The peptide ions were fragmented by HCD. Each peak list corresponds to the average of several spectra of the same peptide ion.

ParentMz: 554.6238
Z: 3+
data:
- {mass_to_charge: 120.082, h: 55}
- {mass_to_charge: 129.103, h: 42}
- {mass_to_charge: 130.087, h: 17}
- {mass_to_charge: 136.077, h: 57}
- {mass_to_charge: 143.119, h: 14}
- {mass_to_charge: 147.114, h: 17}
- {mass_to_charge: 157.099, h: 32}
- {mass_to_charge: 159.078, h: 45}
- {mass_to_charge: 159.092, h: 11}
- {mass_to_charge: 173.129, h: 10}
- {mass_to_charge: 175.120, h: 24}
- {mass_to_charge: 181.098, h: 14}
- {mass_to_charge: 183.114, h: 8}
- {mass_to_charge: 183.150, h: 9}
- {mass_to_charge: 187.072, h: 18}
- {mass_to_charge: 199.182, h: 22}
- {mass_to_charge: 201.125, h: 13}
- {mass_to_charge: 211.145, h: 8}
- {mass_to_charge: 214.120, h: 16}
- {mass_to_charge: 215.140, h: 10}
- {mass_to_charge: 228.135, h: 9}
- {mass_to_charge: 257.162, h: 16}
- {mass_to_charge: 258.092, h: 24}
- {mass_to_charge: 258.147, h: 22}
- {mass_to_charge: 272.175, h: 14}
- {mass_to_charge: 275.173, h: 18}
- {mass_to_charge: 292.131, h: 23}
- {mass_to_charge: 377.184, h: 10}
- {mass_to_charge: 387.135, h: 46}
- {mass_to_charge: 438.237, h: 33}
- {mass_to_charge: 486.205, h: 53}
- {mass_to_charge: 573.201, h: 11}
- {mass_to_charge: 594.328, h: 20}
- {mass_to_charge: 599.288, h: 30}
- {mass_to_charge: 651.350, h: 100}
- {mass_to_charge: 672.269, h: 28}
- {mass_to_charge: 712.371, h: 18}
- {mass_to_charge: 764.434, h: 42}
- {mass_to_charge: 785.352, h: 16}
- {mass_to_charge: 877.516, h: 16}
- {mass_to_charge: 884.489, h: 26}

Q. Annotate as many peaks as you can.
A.
- 147.11: y1
- 275.17: y2
- 438.24: y3
- 594.33: y5
- 651.35: y6
- 764.43: y7
- 877.52: y8
- 187.07: b2
- 573.20: b5
- 672.27: b6
- 785.35: b7
- 129.10: y1-H2O
- 130.09: y1-NH3
- 257.16: y2-H2O
- 258.15: y2-NH3
- 159.08: a2
- 157.10: internal-GV
- 214.12: internal-GGV
- 228.14: internal-LGG
- 258.09: internal-PC(+57.02)
- 292.13: internal-YQ
- 377.18: internal-GGVY
- 387.14: internal-PC(+57.02)E
- 486.21: internal-PC(+57.02)EV
- 599.29: internal-PC(+57.02)EVI
- 712.37: internal-PC(+57.02)EVIL
- 136.08: imm. Y

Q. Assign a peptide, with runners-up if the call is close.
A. DAPC(+57.02)EVILLGGVYQK (confident)